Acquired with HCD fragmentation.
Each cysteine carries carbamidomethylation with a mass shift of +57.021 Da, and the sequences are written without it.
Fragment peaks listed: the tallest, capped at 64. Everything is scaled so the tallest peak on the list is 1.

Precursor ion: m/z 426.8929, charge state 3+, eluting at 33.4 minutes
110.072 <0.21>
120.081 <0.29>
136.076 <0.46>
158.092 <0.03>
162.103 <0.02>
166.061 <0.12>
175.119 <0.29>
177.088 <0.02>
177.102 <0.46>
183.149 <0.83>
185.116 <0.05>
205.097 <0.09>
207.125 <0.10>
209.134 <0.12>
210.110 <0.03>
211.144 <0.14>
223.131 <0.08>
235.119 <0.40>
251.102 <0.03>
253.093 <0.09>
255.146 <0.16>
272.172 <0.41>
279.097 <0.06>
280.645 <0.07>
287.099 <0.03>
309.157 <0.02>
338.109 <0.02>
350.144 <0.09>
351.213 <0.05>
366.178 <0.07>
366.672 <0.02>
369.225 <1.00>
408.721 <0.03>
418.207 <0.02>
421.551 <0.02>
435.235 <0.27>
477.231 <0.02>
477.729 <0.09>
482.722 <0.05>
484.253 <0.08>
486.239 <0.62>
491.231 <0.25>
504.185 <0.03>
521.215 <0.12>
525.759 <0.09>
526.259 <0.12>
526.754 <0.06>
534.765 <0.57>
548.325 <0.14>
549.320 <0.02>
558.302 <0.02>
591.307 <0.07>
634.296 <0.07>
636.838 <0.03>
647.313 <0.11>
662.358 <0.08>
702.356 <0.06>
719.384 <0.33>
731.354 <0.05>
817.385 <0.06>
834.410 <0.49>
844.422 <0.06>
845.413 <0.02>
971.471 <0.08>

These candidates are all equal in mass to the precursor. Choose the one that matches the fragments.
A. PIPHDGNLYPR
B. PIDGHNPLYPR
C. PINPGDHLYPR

A, i.e. PIPHDGNLYPR. Matched b and y ions per candidate: 17 for A, 11 for B and 10 for C.

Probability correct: 0.99
Identified fragments: imm(H) (110.072); imm(Y) (136.076); y1-NH3 (158.092); y1 (175.119); a2 (183.149); int PH-CO (207.125); b2 (211.144); b4++ (223.131); int PH (235.119); int HD (253.093); y2-NH3 (255.146); y2 (272.172); b5++ (280.645); int DGN (287.099); b6++ (309.157); int PHD (350.144); b7++ (366.178); y3-NH3 (418.207); y3 (435.235); y8-H2O++ (477.231); y8-NH3++ (477.729); y8++ (486.239); y9-H2O++ (525.759); y9++ (534.765); y4 (548.325); y10++ (591.307); int PHDGNL (634.296); y5 (662.358); y6-NH3 (702.356); y6 (719.384); b7 (731.354); y7-NH3 (817.385); y7 (834.410); y8 (971.471)